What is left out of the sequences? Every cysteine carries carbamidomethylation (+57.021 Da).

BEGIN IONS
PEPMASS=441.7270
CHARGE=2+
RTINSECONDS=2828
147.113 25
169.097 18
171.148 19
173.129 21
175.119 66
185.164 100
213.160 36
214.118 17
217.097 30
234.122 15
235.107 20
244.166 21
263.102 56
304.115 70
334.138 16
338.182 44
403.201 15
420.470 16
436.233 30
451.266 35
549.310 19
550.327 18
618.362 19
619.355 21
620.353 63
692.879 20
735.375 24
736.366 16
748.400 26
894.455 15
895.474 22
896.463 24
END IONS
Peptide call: FDALFNR
How sure: 0.99
Modified residues: none
Monoisotopic mass: 881.4396 Da
Intensity explained: 31%
Cleavages seen: 5 of 6
Protein match: CWF19-like protein 1 (CWF19L1, E1BG07)
Residues: 58-64
Matched peaks: 175.119 = y1, 620.353 = y5, 263.102 = b2, 436.233 = y3, 735.375 = y6, 235.107 = a2, 549.310 = y4, 334.138 = b3

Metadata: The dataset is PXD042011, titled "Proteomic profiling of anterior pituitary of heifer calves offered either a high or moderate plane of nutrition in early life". The sample was prepared from Bos taurus. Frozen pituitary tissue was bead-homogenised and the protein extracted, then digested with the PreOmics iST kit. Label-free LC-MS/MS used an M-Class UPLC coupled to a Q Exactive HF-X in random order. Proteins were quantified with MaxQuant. Digest: trypsin. Precursor fragmentation: HCD.